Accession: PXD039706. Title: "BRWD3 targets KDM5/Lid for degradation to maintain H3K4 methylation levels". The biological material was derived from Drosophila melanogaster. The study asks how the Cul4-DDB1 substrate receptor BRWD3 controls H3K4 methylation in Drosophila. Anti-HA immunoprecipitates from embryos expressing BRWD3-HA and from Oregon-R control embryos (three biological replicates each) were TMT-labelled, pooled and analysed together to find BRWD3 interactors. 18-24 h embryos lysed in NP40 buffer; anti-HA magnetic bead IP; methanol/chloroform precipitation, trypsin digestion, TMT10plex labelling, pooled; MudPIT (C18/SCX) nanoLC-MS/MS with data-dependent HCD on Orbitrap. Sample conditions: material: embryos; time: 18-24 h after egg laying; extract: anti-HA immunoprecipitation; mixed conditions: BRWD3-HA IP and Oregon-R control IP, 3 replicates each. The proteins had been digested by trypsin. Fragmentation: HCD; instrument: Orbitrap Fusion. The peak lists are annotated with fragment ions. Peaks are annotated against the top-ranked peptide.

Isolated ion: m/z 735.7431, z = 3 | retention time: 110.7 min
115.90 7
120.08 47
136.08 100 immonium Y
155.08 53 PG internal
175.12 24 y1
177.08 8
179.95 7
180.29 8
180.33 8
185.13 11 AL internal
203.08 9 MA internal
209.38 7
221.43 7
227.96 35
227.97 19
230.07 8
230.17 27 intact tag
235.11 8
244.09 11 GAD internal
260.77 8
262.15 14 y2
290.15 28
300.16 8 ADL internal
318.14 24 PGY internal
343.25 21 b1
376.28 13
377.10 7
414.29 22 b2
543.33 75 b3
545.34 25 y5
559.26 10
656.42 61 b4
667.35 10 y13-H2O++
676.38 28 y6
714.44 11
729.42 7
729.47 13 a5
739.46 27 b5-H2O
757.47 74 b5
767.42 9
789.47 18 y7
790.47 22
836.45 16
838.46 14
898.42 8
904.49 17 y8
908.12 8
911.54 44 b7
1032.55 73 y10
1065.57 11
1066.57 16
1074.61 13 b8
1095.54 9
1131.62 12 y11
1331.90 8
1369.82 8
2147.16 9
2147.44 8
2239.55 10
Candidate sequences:
1. [TMT6plex]-IAELTPGYVGADLMALVSR - 99%
Chemical formula: C96[13C]4H166N23[15N]O29S
Calculated monoisotopic mass: 2204.2078 Da
Error: -0.1 ppm
Matched intensity: 67%
Backbone bonds with an ion: 14 of 18
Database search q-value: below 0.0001
Taxon: Drosophila melanogaster
Measured neutral mass: 2204.207 Da
Stretches of unproven order: P6-G7, G10-A11, A15-V17